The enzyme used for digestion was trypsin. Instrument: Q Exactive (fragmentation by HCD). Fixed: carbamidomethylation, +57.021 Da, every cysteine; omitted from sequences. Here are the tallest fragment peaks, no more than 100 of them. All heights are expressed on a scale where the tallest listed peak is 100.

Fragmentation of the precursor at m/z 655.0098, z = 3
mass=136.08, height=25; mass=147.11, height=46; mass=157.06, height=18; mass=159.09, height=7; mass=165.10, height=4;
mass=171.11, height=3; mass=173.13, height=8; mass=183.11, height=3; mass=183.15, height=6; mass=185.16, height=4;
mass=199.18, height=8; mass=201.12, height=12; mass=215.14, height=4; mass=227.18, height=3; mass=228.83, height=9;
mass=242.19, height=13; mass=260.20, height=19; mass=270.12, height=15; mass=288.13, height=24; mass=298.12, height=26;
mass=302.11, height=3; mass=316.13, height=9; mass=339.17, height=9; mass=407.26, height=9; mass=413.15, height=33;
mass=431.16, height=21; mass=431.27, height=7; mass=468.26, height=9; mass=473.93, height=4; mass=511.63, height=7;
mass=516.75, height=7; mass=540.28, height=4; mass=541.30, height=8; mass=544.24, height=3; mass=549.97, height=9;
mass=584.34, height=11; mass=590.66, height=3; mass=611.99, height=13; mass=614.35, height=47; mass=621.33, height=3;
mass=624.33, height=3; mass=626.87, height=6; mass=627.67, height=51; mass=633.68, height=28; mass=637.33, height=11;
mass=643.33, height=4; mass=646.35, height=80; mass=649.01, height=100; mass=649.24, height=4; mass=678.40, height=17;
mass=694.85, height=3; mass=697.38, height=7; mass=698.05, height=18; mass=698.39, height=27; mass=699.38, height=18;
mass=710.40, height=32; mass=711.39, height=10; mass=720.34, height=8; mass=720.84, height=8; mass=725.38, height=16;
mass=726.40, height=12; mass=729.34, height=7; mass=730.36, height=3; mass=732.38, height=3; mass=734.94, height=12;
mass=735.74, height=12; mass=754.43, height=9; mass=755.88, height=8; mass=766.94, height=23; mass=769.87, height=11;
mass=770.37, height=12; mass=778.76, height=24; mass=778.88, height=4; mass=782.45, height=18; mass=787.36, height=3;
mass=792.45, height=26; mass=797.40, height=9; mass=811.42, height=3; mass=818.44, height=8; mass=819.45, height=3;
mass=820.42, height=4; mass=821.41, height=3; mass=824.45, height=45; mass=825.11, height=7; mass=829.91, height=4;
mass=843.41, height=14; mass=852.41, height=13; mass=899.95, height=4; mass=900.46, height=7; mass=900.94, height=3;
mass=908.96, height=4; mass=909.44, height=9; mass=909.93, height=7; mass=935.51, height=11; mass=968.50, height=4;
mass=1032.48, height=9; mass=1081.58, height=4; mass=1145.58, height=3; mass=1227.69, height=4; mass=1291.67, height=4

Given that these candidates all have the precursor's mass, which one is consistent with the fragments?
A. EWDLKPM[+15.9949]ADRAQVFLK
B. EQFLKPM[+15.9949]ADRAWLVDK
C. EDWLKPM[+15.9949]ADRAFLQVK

Choice A, EWDLKPM[+15.9949]ADRAQVFLK. Series b and y, matched ions: 16 for A, 3 for B and 9 for C.

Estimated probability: 99%
What each peak is:
147.11 → y1
159.09 → W immonium
242.19 → y2-H2O
260.20 → y2
288.13 → a2
298.12 → b2-H2O
302.11 → int WD
316.13 → b2
407.26 → y3
413.15 → b3-H2O
431.16 → b3
431.27 → y7²⁺
511.63 → y13³⁺
544.24 → b4
549.97 → y14³⁺
611.99 → y15³⁺
614.35 → y11-CH4SO²⁺
633.68 → prec-CH4SO³⁺
637.33 → y11-H2O²⁺
646.35 → y11²⁺
649.01 → prec-H2O³⁺
678.40 → y12-CH4SO²⁺
710.40 → y12²⁺
720.34 → b12-H2O²⁺
720.84 → b12-NH3²⁺
729.34 → b12²⁺
734.94 → y13-CH4SO²⁺
766.94 → y13²⁺
769.87 → b13-H2O²⁺
770.37 → b13-NH3²⁺
778.88 → b13²⁺
792.45 → y14-CH4SO²⁺
824.45 → y14²⁺
843.41 → b14-H2O²⁺
852.41 → b14²⁺
899.95 → b15-H2O²⁺
900.46 → b15-NH3²⁺
908.96 → b15²⁺
1227.69 → y11-CH4SO
1291.67 → y11